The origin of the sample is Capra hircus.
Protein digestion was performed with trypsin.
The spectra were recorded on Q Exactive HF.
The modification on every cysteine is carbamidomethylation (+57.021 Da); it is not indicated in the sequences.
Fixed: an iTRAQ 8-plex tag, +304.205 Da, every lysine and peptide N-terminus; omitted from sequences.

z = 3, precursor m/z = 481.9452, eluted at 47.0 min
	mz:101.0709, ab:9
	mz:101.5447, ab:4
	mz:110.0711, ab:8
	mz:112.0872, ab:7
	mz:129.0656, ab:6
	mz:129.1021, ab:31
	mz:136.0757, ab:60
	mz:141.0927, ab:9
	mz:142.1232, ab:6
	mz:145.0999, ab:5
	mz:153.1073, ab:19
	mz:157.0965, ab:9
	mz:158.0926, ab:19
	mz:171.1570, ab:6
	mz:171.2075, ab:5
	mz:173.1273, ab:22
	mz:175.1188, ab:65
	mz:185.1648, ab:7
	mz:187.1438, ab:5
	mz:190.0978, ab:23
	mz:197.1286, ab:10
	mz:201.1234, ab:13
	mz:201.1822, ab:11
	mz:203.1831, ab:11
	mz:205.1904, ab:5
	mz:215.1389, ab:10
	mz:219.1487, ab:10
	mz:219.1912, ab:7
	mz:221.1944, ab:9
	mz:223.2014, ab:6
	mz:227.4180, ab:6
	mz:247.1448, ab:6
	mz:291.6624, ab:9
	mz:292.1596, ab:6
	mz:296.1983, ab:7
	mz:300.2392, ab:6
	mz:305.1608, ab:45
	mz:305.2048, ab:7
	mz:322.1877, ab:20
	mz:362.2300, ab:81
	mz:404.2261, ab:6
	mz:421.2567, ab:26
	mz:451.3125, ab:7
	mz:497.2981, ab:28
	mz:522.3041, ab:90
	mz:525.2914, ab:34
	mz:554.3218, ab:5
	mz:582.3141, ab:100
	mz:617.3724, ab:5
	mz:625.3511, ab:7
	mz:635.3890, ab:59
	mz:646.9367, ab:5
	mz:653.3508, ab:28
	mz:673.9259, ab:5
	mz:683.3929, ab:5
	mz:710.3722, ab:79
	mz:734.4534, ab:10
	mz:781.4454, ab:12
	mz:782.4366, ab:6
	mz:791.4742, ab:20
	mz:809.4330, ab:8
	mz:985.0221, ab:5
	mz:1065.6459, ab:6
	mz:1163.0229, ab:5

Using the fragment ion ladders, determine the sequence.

Precursor m/z = 481.9452, charge = 3+, neutral mass = 1442.814 Da.

y series, read from the C-terminus, beginning at water plus a proton (19.018):
y1 175.1188: +156.1010 = R
y2 322.1877: +147.0689 = F
y3 421.2567: +99.0690 = V
y4 522.3041: +101.0474 = T
y5 635.3890: +113.0849 = L/I
y6 734.4534: +99.0644 = V
y7 791.4742: +57.0208 = G
Intact peptide (MH+) less the final y ion: 652.35 = residues not identified by this step

b fragments, read from the N-terminus, starting with one proton (1.007):
b1 362.2300: +361.2227 = G with the terminal +304.21
b2 525.2914: +163.0614 = Y
b3 582.3141: +57.0227 = G
b4 653.3508: +71.0367 = A
b5 710.3722: +57.0214 = G
b6 809.4330: +99.0608 = V

The peptide comes out as GYGAGVITVFR, calculated mass 1442.819 Da. Telling L from I takes more than these masses.

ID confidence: 99%
Fragment ions: int GA-28 (101.0709) | imm. R-17 (112.0872) | int GA (129.0656) | int GV-28 (129.1021) | imm. Y (136.0757) | int GV (157.0965) | y1-17 (158.0926) | int TV-28 (173.1273) | y1 (175.1188) | int IT-28 (187.1438) | int IT-18 (197.1286) | int TV (201.1234) | int IT (215.1389) | int VF-28 (219.1487) | int VF (247.1448) | y2-17 (305.1608) | y2 (322.1877) | b1 (362.2300) | y3-17 (404.2261) | y3 (421.2567) | a2 (497.2981) | y4 (522.3041) | b2 (525.2914) | a3 (554.3218) | b3 (582.3141) | y5-18 (617.3724) | y5 (635.3890) | b4 (653.3508) | b5 (710.3722) | y6 (734.4534) | a6 (781.4454) | y7 (791.4742) | b6 (809.4330)